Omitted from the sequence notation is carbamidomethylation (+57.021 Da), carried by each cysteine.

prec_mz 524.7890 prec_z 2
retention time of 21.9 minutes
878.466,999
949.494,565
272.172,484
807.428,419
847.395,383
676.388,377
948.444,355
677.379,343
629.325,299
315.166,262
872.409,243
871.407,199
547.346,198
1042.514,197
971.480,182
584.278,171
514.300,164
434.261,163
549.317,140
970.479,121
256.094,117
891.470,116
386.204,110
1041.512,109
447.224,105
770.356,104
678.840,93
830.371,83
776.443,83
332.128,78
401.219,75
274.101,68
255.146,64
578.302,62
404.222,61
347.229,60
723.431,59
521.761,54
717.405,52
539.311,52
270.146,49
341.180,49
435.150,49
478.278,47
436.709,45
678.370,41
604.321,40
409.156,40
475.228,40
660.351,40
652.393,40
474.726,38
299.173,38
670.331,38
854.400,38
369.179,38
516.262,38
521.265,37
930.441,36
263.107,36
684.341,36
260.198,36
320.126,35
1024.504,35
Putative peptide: VAAMEISSLK
ID confidence: near certain, 99%
Modified residues: none
Elemental formula: C45H81N11O15S
Intensity explained: 34%
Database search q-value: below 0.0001
From protein: Kinetoplast-associated protein (MXAN_2297, Q1DA05)
Protein positions: 276-285
Protein's organism: Myxococcus xanthus
Assignments: 260.198 y2, 332.128 AME internal, 347.229 y3, 404.222 y7++, 434.261 y4, 547.346 y5, 676.388 y6, 684.341 b7-H2O, 807.428 y7, 878.466 y8, 949.494 y9
Probable co-eluting peptide: TLSNLAVTWHNEGK, 3+, precursor 523.94. Ions: 447.224 y4, 584.278 y5, 770.356 y6, 871.407 y7, 970.479 y8, 1041.512 y9

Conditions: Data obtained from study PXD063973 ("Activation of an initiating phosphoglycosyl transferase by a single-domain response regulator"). Species: Myxococcus xanthus DK 1622. Experimental condition: strain: DK1622 background; material: cells. Digestion of the proteins employed trypsin. Run on Orbitrap Exploris 480, fragmented with HCD.